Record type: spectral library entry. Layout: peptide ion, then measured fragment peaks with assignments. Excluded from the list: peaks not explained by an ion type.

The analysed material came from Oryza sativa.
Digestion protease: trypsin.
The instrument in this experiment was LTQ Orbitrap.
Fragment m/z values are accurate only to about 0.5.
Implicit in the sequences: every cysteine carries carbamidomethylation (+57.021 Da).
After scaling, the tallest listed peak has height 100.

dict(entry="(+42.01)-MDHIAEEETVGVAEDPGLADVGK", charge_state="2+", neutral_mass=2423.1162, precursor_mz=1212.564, peak_list={418.16: (3, "y4"), 539.22: (6, "b4"), 610.31: (5, "b5"), 739.27: (6, "b6"), 756.43: (100, "y8"), 757.31: (15, "y8 isotope"), 868.28: (11, "b7"), 869.31: (3, "b7 isotope"), 871.47: (6, "y9"), 872.52: (3, "y9 isotope"), 997.29: (18, "b8"), 1000.37: (7, "y10"), 1071.46: (29, "y11"), 1072.63: (5, "y11 isotope"), 1080.28: (20, "b9-H2O"), 1081.43: (9, "b9-H2O isotope"), 1098.35: (3, "b9"), 1179.30: (70, "b10-H2O"), 1180.32: (20, "b10-H2O isotope"), 1197.43: (4, "b10"), 1254.50: (11, "b11"), 1255.47: (3, "b11 isotope"), 1326.78: (7, "y14"), 1353.56: (39, "b12"), 1354.55: (6, "b12 isotope"), 1424.50: (12, "b13"), 1553.56: (11, "b14"), 1554.56: (7, "b14 isotope"), 1556.74: (4, "y16"), 1668.53: (79, "b15"), 1669.60: (42, "b15 isotope"), 1685.69: (5, "y17"), 1885.67: (14, "y19"), 1886.66: (9, "y19 isotope"), 1935.78: (4, "b18"), 1936.85: (4, "b18 isotope")})
Posterior probability: 99%